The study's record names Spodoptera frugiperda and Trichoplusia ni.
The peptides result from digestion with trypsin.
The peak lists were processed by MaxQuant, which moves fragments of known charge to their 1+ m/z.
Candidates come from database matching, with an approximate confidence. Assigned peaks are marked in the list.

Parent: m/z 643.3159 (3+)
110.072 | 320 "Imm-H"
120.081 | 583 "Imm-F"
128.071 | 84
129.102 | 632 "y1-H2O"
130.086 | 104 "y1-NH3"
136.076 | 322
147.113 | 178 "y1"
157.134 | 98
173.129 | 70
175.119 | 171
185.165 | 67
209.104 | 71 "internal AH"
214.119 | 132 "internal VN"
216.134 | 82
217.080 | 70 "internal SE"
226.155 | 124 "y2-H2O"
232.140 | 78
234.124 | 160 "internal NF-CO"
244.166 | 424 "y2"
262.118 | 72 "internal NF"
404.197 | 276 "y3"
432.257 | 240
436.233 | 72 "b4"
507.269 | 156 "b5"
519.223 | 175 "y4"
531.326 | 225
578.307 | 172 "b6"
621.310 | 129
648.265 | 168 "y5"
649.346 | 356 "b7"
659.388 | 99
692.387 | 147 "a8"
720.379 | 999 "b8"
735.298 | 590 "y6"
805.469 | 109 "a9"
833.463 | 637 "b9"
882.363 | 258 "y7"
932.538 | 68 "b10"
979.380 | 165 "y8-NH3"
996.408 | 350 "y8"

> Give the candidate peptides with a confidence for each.
#1 VQAHAAAALVNFSEDC(cam)PK, 0.99

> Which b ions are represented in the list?
b4, b5, b6, b7, b8, b9 and b10.

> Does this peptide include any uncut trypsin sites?
None were missed.